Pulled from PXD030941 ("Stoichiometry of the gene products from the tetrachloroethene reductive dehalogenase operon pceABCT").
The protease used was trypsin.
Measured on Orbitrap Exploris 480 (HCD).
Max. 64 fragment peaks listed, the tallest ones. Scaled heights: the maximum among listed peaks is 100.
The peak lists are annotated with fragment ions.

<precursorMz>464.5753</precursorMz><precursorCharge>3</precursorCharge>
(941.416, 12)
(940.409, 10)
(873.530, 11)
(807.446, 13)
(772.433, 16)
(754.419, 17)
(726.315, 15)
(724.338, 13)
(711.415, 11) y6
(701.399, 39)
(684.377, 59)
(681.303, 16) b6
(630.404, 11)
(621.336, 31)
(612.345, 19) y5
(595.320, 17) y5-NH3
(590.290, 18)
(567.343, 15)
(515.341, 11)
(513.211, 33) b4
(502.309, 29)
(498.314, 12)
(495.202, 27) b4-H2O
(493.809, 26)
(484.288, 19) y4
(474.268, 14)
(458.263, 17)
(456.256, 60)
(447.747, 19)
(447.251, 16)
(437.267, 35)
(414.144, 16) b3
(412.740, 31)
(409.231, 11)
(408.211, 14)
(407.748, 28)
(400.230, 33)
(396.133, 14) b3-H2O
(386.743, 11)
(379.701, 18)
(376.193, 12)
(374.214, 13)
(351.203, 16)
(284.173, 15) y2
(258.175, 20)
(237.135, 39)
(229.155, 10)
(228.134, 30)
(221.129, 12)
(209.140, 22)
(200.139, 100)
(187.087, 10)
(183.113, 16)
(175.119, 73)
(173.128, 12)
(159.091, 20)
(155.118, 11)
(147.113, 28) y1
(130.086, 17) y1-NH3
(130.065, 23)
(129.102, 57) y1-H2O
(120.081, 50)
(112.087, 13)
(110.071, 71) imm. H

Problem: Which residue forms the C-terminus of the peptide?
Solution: Lysine, i.e. K.

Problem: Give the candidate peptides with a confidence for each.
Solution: EHM[Oxidation]VPAVQSLHK
Est. probability: 0.99
Competing matches: -